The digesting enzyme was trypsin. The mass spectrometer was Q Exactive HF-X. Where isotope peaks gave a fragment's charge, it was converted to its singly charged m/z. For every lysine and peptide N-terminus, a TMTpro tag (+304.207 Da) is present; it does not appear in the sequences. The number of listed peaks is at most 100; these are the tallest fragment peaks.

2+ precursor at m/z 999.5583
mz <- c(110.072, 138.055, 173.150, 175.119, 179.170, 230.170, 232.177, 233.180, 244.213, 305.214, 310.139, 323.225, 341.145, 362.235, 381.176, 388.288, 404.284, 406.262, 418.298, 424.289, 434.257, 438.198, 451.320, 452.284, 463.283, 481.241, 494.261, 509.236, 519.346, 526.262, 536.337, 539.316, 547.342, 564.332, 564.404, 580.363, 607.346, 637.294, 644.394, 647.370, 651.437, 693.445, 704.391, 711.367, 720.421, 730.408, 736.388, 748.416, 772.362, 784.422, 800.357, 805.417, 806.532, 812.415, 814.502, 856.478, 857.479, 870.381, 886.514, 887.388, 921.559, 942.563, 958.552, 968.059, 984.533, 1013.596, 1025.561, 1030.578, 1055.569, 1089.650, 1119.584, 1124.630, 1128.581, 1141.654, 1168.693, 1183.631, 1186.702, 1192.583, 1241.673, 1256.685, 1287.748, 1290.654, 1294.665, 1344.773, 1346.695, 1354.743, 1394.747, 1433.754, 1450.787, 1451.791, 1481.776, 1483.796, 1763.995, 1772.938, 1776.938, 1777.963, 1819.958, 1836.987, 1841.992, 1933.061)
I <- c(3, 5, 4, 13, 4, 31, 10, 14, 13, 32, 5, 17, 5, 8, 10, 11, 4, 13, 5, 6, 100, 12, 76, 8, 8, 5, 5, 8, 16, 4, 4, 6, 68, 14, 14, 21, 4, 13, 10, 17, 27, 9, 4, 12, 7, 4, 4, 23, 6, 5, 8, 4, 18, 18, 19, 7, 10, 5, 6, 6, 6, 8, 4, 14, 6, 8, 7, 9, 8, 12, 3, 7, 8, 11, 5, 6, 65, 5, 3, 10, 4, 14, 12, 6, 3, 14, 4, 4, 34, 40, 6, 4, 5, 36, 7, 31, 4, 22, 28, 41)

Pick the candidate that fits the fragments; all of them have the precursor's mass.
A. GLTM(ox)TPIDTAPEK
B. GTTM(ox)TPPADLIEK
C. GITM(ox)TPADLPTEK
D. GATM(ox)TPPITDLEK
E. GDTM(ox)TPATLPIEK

B, which is GTTM(ox)TPPADLIEK.

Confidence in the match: almost certain
Annotated peaks: {"451.320": "y1 +K", "580.363": "y2 +E", "693.445": "y3 +I", "806.532": "y4 +L", "921.559": "y5 +D", "1089.650": "y7 +PA", "1186.702": "y8 +P", "1287.748": "y9 +T", "362.235": "b1 +G", "463.283": "b2 +T", "564.332": "b3 +T", "711.367": "b4 +M(ox)", "812.415": "b5 +T", "1192.583": "b9", "1168.693": "y8-H2O", "647.370": "b4-CH4SO", "748.416": "b5-CH4SO", "1128.581": "b9-CH4SO", "1241.673": "b10-CH4SO", "1483.796": "b12-CH4SO", "536.337": "a3", "784.422": "a5", "381.176": "int. PPAD", "494.261": "int. PPADL", "607.346": "int. PPADLI", "305.214": "cleaved tag"}